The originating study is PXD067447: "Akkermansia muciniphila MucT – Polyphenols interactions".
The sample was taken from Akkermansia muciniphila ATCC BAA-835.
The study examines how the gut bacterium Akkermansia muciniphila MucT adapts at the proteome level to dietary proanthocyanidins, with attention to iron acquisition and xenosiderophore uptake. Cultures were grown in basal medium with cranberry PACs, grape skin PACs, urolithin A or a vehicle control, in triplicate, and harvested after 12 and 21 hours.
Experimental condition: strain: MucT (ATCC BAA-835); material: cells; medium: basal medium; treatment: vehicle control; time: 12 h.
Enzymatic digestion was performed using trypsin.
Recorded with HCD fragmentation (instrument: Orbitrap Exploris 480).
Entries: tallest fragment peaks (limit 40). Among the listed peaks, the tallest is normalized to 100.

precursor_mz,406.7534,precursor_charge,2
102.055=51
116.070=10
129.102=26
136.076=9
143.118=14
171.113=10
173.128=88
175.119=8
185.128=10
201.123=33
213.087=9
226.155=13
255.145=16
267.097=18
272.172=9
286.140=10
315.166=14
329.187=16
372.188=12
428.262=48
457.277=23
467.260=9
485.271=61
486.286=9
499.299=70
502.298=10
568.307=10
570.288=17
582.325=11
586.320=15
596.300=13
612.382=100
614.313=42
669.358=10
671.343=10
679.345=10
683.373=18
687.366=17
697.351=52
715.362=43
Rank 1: SILAGVPR (almost certain, 99%)
Formula: C36H65N11O10 | Error: +0.8 ppm | Cleavages seen: 5 of 7 | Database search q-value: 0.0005 | From protein: RNA helicase (Amuc_0808, B2UQA6) | Species: Akkermansia muciniphila | Precursor neutral mass: 811.492 Da
Assigned peaks: {"y1": 175.119, "y2": 272.172, "y4": 428.262, "y5": 499.299, "y6": 612.382, "b2": 201.123, "y2-NH3": 255.145, "a2": 173.128}